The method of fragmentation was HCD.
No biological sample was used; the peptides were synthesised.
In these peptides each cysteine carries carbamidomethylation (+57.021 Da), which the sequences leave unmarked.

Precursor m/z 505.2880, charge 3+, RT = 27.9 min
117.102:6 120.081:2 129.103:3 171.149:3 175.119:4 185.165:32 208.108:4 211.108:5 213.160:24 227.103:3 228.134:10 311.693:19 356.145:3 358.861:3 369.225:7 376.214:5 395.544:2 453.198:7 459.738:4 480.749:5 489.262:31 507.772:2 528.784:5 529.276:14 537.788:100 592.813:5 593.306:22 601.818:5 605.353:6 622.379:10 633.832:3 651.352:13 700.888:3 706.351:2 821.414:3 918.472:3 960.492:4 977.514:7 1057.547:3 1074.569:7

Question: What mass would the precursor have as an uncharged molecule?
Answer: 1512.842 Da, calculated as (m/z − 1.00728) × 3.

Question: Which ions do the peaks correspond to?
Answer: 175.119 y1, 185.165 a2, 213.160 b2, 227.103 internal PE, 228.134 internal VQ, 311.693 y5^2+, 356.145 internal PEE, 369.225 y3, 376.214 y6^2+, 453.198 internal PPEE, 480.749 y8-NH3^2+, 489.262 y8^2+, 528.784 y9-H2O^2+, 529.276 y9-NH3^2+, 537.788 y9^2+, 592.813 y10-H2O^2+, 593.306 y10-NH3^2+, 601.818 y10^2+, 605.353 y5-NH3, 622.379 y5, 651.352 y11^2+, 700.888 y12^2+, 706.351 internal PPEEPR, 960.492 y8-NH3, 977.514 y8, 1057.547 y9-NH3, 1074.569 y9

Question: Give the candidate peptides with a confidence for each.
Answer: {"IVVQPPEEPRPPR": "secure"}

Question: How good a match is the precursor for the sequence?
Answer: The theoretical value, m/z 505.2877, yields a relative error of +0.6 ppm.

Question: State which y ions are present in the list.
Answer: y1, y3, y5, y6, y8, y9, y10, y11 and y12.

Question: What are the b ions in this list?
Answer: b2.

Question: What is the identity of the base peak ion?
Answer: m/z 537.788 is assigned as y9^2+, that is, the last 9 residues (PPEEPRPPR), charge 2+.